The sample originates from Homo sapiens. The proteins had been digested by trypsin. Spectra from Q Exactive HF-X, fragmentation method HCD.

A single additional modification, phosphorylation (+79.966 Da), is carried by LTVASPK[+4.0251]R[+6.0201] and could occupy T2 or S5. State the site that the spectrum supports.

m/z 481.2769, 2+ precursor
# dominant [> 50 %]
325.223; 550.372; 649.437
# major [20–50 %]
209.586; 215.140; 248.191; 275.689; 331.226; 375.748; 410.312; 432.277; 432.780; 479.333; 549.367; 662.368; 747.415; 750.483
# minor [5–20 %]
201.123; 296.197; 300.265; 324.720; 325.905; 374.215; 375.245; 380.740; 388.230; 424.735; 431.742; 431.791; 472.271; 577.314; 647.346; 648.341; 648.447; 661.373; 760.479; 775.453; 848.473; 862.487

S5 fits b2 at 215.140, y5 at 648.341 and y6 at 747.415; the alternative, T2, fails to. With the modification at S5, the peptide reads LTVAS[+79.9663]PK[+4.0251]R[+6.0201].

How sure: 0.99
Fragment assignments: y3 410.312; y4 577.314; y5 648.341; y6 747.415; y6^2 374.215; y7 848.473; y7^2 424.735; b2 215.140; y4-H3PO4 479.333; y5-H3PO4 550.372; y5-H3PO4^2 275.689; y6-H3PO4 649.437; y6-H3PO4^2 325.223; y7-H3PO4 750.483; y7-H3PO4^2 375.748; b3-H2O 296.197; prec-H2O^2 472.271; int(TV) 201.123